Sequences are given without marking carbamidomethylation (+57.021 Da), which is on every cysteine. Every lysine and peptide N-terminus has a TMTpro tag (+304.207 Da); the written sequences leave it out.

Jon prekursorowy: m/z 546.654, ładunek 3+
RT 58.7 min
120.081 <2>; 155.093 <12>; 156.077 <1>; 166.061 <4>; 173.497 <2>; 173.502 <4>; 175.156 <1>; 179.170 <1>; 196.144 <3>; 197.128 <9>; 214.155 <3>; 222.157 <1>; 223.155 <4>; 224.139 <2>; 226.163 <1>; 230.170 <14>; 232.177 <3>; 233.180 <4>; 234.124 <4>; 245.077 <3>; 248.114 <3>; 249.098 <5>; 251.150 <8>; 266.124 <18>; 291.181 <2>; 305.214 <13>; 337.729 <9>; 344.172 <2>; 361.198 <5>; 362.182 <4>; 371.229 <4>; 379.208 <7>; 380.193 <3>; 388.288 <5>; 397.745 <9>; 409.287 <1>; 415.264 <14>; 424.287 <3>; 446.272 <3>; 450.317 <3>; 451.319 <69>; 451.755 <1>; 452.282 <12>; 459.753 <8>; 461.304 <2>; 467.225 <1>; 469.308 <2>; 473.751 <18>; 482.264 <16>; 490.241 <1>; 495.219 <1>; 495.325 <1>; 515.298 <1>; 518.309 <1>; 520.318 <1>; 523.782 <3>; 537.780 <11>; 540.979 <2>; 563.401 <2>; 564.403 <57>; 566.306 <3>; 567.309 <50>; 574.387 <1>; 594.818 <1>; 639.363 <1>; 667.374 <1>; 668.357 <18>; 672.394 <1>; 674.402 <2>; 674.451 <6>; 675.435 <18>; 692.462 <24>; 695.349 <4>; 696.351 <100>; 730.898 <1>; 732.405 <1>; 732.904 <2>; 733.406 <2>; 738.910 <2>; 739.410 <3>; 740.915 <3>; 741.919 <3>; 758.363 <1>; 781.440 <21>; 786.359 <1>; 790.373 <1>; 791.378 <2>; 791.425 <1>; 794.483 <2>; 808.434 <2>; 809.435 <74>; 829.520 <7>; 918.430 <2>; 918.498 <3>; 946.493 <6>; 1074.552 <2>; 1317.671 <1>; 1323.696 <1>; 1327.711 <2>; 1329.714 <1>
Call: FDELHQLK 99%
Mods: only the fixed ones; Bond coverage: 7 of 7; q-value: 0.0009; Neutral mass: 1636.940 Da; Order taken from the database: none
Ion assignments:
imm(F): 120.081
internal-LH-28: 223.155
y1^2: 226.163
internal-DE: 245.077
internal-LH: 251.150
internal-HQ: 266.124
tag ion: 305.214
internal-ELH-18: 362.182
internal-LHQ: 379.208
internal-ELH: 380.193
y4^2: 415.264
a1: 424.287
y1: 451.319
b1: 452.282
b5^2: 473.751
internal-DELH: 495.219
b6^2: 537.780
prec-17^3: 540.979
y2: 564.403
b2: 567.309
a3: 668.357
y3-18: 674.451
y3-17: 675.435
y3: 692.462
b3: 696.351
a4: 781.440
b4-18: 791.425
b4: 809.435
y4: 829.520
a5: 918.498
b5: 946.493
b6: 1074.552

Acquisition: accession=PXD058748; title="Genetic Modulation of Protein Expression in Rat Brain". The material is from Rattus norvegicus. Digestion: trypsin. Fragmentation by HCD; spectra measured on Orbitrap Fusion.